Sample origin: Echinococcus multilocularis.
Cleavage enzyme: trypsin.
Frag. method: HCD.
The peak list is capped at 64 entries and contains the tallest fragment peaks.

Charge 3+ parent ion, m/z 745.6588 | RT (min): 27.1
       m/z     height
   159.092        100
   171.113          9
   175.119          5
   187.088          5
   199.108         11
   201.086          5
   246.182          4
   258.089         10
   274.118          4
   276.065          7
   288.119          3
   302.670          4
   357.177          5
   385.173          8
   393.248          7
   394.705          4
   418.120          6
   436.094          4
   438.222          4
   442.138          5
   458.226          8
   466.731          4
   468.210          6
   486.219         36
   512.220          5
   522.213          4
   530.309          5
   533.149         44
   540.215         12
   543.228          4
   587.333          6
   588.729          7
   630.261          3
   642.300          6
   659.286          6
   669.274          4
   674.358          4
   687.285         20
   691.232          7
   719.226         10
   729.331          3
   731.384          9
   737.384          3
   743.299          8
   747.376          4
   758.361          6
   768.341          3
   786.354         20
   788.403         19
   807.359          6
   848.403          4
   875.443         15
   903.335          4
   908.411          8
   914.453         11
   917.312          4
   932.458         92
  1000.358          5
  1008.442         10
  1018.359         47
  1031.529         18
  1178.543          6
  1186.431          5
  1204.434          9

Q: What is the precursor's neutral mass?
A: Take the m/z, subtract 1.00728, multiply what remains by 3, and you get 2233.955 Da.

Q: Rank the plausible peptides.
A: TPTGEPC[Carbamidomethyl]C[Carbamidomethyl]DWVGSGGSGHFVK (99%)

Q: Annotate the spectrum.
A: 159.09 imm W | 932.46 y10 | 1018.36 b9 | 533.15 PC[Carbamidomethyl]C[Carbamidomethyl]D internal | 486.22 b5 | 788.40 y8 | 1031.53 y11 | 875.44 y9 | 914.45 y10-18 | 199.11 b2 | 719.23 PC[Carbamidomethyl]C[Carbamidomethyl]DW internal | 258.09 PC[Carbamidomethyl] internal | 171.11 a2 | 1204.43 b10 | 731.38 y7 | 385.17 PTGE internal | 458.23 a5 | 743.30 b7 | 393.25 y3 | 276.07 C[Carbamidomethyl]D internal | 587.33 y5 | 418.12 PC[Carbamidomethyl]C[Carbamidomethyl] internal | 468.21 b5-18 | 530.31 y4 | 1186.43 b10-18 | 1000.36 b9-18 | 357.18 b4 | 246.18 y2 | 438.22 y9^2 | 674.36 y6 | 466.73 y10^2 | 903.34 b8 | 394.71 y8^2 | 436.09 C[Carbamidomethyl]C[Carbamidomethyl]D internal | 288.12 TGE internal